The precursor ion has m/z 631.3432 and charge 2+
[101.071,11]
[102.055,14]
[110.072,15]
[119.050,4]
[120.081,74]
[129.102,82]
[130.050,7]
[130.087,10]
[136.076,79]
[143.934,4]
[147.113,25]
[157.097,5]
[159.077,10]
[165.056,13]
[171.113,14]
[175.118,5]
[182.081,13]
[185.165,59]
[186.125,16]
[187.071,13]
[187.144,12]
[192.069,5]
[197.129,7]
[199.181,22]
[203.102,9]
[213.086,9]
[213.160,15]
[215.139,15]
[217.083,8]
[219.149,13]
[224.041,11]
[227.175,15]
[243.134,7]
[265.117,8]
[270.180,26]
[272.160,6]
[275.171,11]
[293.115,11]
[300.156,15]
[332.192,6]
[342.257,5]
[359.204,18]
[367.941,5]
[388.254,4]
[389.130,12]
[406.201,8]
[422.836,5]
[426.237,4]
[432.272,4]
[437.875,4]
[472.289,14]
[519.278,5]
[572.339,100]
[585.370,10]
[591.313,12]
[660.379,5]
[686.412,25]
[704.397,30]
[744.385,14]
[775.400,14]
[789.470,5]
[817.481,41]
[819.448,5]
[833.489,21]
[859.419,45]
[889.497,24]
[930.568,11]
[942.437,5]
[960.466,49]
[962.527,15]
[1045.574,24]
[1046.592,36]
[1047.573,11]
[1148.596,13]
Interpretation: LGEEFTLIRPS [0.99]
Mods: none
Elemental formula: C57H92N14O18
Calculated monoisotopic mass: 1260.6714 Da
Precursor error: +0.4 ppm
Protein match: Uncharacterized protein YwrF (ywrF, O05220)
Observed mass: 1260.672 Da
Fragment annotation:
y2 203.10
y3 359.20
y4 472.29
y5 585.37
y6 686.41
y7 833.49
y8 962.53
y10 1148.60
b2 171.11
b3 300.16
a3 272.16
imm E 102.06
imm F 120.08

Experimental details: Taxon: Bacillus subtilis subsp. subtilis str. 168. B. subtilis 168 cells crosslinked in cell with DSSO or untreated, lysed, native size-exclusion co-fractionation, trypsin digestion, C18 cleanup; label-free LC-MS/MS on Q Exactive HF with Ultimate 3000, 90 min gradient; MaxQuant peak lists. Sample conditions: strain: 168. Proteins were proteolysed with trypsin.